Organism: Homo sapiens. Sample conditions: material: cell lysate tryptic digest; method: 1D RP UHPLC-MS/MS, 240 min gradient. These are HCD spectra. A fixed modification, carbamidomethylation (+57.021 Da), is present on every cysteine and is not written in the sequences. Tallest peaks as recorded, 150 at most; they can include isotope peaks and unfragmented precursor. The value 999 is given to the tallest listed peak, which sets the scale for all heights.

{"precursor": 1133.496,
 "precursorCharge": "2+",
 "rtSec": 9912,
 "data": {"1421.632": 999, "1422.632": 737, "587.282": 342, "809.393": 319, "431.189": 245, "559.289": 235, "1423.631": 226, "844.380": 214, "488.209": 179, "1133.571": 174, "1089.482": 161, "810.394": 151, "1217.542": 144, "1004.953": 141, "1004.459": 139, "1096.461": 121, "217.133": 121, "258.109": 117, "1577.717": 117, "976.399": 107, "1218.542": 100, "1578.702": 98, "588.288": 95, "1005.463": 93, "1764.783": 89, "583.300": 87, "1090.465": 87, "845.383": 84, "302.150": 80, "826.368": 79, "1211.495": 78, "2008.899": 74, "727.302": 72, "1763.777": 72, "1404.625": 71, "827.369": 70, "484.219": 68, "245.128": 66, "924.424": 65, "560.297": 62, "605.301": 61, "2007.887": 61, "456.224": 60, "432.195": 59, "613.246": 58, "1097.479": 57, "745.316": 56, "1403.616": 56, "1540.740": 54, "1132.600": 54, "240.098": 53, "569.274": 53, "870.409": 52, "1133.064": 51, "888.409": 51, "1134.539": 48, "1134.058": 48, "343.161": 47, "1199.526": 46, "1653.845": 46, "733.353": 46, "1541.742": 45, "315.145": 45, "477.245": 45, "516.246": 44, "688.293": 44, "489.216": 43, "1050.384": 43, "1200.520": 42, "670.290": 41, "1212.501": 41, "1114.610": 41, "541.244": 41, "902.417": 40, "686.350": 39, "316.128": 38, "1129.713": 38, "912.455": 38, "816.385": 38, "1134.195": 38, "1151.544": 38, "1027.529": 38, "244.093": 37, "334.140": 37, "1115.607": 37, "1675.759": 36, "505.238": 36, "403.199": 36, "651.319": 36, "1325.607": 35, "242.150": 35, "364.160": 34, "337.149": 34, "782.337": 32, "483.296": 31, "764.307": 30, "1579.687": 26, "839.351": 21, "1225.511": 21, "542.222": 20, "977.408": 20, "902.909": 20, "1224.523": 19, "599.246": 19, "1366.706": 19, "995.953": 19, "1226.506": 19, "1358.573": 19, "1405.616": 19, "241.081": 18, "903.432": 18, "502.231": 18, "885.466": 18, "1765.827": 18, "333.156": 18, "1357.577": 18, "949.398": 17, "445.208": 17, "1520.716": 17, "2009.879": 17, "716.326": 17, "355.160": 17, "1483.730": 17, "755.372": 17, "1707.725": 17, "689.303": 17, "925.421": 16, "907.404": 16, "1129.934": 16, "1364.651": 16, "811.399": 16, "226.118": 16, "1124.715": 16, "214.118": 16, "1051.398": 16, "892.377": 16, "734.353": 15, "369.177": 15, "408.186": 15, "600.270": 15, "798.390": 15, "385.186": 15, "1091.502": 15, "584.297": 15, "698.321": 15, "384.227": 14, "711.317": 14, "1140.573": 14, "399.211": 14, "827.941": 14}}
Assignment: EQPFGEGVPLDGDDPEHIQW with an M+1 precursor (confidence 0.90)
PTMs: none | Formula: C101H141N25O35 | Monoisotopic mass: 2264.0022 Da | Explained intensity: 65% | Organism: Homo sapiens | Neutral mass: 2264.977 Da (M+1 peak)
Ion assignments:
1421.632 → y12
1422.632 → y12 M+1
587.282 → int. PFGEGV
809.393 → y6
431.189 → int. PFGE
1423.631 → y12 M+2
844.380 → b8
810.394 → y6 M+1
1004.953 → y18²⁺ M+1
1004.459 → y18²⁺
1096.461 → y9
217.133 → int. PF-CO
258.109 → b2
1577.717 → y14
588.288 → int. PFGEGV M+1
1005.463 → y18²⁺ M+2
1764.783 → y16 M+1
583.300 → y4
845.383 → b8 M+1
302.150 → int. PFG
826.368 → b8-H2O
1211.495 → y10
2008.899 → y18 M+1
727.302 → b7-H2O
1763.777 → y16
1404.625 → y12-NH3
827.369 → b8-H2O M+1
484.219 → b4-H2O
245.128 → int. PF
924.424 → y7
605.301 → int. PEHIQ
2007.887 → y18
432.195 → int. PFGE M+1
613.246 → int. PLDGDD
745.316 → b7
1403.616 → y12-H2O
240.098 → b2-H2O
343.161 → int. GEGV
315.145 → y2-H2O
477.245 → int. PEHI
688.293 → b6
670.290 → b6-H2O
1212.501 → y10 M+1
541.244 → b5-H2O
316.128 → y2-NH3
816.385 → a8
1151.544 → b11-H2O
244.093 → int. GEG
334.140 → int. FGE
242.150 → int. IQ
364.160 → int. PEH
337.149 → b3-H2O
542.222 → b5-NH3
995.953 → y18-NH3²⁺
1405.616 → y12-NH3 M+1
241.081 → b2-NH3
502.231 → b4
333.156 → y2
1520.716 → y13
355.160 → b3
689.303 → b6 M+1
925.421 → y7 M+1
907.404 → y7-NH3
811.399 → y6 M+2
226.118 → int. QP
711.317 → y12²⁺